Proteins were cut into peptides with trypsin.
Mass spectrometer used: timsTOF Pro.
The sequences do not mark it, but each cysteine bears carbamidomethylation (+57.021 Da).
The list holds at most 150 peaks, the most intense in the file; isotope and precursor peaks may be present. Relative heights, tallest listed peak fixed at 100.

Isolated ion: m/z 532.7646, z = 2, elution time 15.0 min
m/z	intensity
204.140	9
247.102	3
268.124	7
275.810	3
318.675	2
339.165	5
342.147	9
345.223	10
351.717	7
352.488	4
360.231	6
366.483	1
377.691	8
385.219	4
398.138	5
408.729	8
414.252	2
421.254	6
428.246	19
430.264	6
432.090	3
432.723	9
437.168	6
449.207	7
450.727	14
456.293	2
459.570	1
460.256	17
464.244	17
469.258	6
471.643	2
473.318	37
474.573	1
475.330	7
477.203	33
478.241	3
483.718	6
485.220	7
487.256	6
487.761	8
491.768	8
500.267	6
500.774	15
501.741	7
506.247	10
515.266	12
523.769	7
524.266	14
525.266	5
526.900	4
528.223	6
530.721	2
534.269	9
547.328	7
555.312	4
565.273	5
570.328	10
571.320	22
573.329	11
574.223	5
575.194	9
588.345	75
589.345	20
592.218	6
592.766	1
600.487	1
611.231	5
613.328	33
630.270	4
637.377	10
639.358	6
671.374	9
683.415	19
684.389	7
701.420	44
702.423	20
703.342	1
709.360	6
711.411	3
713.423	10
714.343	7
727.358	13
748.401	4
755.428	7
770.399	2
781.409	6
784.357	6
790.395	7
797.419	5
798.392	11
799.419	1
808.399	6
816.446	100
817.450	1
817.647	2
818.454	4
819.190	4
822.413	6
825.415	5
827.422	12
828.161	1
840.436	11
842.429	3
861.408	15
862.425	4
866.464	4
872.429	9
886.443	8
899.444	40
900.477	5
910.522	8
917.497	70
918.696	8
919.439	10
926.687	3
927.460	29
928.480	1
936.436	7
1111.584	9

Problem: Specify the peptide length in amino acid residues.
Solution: Residue count: 9.

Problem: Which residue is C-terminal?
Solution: The residue is lysine (K).

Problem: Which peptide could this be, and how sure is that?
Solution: {"M(ox)TDLDLRGK": "90%"}

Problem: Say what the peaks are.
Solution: [(360.231, "y3 +RGK"), (473.318, "y4 +L"), (588.345, "y5 +D"), (701.420, "y6 +L"), (816.446, "y7 +D"), (408.729, "y7^2"), (917.497, "y8 +T"), (477.203, "b4"), (592.218, "b5 +D"), (861.408, "b7 +LR"), (456.293, "y4-NH3"), (570.328, "y5-H2O"), (571.320, "y5-NH3"), (683.415, "y6-H2O"), (684.389, "y6-NH3"), (799.419, "y7-NH3"), (900.477, "y8-NH3"), (528.223, "b5-CH4SO"), (574.223, "b5-H2O"), (500.774, "parent-CH4SO^2"), (523.769, "parent-H2O^2"), (524.266, "parent-NH3^2"), (385.219, "internal DLR"), (589.345, "y5 13C"), (702.423, "y6 13C"), (817.450, "y7 13C")]

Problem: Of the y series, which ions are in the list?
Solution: y3, y4, y5, y6, y7 and y8.

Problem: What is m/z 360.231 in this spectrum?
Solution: m/z 360.231 corresponds to y3, i.e. the last 3 residues (RGK), charge 1+.

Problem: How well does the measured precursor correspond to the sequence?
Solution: The error is -17.4 ppm, given a calculated m/z of 532.7739.

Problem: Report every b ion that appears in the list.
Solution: b4, b5 and b7.